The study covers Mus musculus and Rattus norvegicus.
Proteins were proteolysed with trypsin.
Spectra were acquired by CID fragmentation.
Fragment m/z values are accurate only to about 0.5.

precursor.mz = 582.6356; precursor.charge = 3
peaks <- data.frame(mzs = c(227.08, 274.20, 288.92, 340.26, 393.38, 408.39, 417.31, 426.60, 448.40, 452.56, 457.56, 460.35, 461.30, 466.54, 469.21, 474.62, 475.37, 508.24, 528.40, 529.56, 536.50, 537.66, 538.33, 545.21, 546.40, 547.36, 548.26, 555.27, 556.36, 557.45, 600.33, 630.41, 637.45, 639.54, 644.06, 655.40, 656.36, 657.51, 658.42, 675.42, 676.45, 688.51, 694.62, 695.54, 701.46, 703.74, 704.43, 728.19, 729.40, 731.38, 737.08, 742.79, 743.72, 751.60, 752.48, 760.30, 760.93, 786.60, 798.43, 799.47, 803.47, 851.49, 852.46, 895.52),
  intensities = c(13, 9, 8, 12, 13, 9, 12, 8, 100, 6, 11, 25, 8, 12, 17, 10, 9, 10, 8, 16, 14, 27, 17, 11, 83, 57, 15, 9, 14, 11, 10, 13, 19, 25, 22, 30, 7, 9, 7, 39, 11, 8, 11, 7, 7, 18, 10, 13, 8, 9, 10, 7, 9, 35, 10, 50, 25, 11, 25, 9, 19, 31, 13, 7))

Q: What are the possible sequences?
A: ILLESVC[Carbamidomethyl]QQQSWVR (firm)

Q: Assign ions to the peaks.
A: 274.20 [y2], 340.26 [b3], 408.39 [b7^2], 460.35 [y3], 461.30 [y3+i], 466.54 [y7^2], 528.40 [a5], 536.50 [b9^2], 538.33 [b5-H2O], 546.40 [y8^2], 547.36 [y4], 548.26 [y4+i], 556.36 [b5], 600.33 [b10^2], 637.45 [b6-H2O], 639.54 [y10^2], 644.06 [b11^2], 655.40 [b6], 656.36 [b6+i], 675.42 [y5], 676.45 [y5+i], 737.08 [b12^2], 751.60 [y12-H2O^2], 760.30 [y12^2], 786.60 [b13^2], 803.47 [y6]